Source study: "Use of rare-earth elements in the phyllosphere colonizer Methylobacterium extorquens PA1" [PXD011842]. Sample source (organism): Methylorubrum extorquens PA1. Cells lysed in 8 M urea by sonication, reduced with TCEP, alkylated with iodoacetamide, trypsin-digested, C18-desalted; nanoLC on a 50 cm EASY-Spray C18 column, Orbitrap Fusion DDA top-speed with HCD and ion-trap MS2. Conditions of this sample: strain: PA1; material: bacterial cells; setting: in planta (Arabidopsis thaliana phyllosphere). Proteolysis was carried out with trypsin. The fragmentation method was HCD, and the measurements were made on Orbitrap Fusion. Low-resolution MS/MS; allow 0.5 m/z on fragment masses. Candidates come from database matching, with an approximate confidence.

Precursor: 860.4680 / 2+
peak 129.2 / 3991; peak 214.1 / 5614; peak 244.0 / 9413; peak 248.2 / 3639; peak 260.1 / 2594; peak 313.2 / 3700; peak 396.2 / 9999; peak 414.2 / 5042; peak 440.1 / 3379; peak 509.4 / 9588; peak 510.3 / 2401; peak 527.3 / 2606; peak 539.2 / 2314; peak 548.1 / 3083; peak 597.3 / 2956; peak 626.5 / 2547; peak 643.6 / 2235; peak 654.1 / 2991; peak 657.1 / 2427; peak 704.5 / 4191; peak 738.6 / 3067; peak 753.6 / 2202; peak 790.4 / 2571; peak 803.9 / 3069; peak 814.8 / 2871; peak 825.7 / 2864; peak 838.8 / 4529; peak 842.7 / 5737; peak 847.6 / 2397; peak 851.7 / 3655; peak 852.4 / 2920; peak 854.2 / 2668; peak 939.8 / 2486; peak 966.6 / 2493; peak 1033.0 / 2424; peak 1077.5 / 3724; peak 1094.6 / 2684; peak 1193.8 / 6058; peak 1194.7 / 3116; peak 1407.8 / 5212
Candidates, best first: {"[+43.0058]-AVVTLVQDGDGFKVTK": "85%"}
Modified residues: carbamylation on the N-terminus; Calculated mass: 1718.9203 Da; Explained intensity: 59%; Cleavages seen: 8 of 15; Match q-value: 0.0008; Neutral mass: 1718.921 Da; Residues the ladder does not order: D8-V14, T15-K16
Matched peaks:
m/z 129.2: y1-H2O
m/z 214.1: b2
m/z 248.2: y2
m/z 313.2: b3
m/z 396.2: b4-H2O
m/z 414.2: b4
m/z 509.4: b5-H2O
m/z 510.3: b5-H2O isotope
m/z 527.3: b5
m/z 548.1: y10++
m/z 597.3: y11++
m/z 626.5: b6
m/z 654.1: y12++
m/z 704.5: y13++
m/z 803.9: y15++
m/z 851.7: precursor-H2O++
m/z 966.6: y9
m/z 1094.6: y10
m/z 1193.8: y11
m/z 1194.7: y11 isotope
m/z 1407.8: y13